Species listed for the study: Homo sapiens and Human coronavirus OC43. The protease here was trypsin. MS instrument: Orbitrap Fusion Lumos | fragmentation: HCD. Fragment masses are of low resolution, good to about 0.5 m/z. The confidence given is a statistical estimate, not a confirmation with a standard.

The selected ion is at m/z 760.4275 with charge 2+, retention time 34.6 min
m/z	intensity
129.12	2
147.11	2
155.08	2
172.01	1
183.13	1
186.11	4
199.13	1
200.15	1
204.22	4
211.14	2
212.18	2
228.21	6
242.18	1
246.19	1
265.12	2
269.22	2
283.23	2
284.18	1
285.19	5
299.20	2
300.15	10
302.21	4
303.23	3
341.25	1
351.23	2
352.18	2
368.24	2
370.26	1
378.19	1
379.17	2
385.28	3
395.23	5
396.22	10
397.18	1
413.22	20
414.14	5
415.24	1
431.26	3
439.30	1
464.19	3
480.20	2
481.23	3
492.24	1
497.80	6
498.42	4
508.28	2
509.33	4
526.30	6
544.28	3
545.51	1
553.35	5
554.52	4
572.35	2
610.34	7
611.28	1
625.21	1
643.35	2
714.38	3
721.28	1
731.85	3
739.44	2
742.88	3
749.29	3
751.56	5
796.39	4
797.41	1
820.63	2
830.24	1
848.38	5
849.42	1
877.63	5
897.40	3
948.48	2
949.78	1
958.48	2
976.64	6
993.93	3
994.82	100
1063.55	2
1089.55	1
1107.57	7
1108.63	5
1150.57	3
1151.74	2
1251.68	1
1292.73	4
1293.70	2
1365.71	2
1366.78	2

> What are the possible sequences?
1. INGQIPTGEGPPLVK (confidence 99%)

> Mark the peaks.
{"285.19": "b(3)+", "385.28": "a(4)+", "395.23": "b(4)-H2O+", "396.22": "b(4)-NH3+", "397.18": "b(4)-NH3+ 13C", "413.22": "b(4)+", "414.14": "b(4)+ 13C", "497.80": "y(10)++", "508.28": "b(5)-H2O+", "509.33": "b(5)-NH3+", "526.30": "b(5)+", "553.35": "y(5)+", "610.34": "y(6)+", "611.28": "y(6)+ 13C", "751.56": "precursor-H2O++", "796.39": "y(8)+", "797.41": "y(8)+ 13C", "897.40": "y(9)+", "976.64": "y(10)-H2O+", "994.82": "y(10)+", "1107.57": "y(11)+", "1108.63": "y(11)+ 13C", "1292.73": "y(13)+", "1293.70": "y(13)+ 13C"}

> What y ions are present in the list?
y5, y6, y8, y9, y10, y11 and y13.

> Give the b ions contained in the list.
b3, b4 and b5.

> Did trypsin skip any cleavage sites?
No.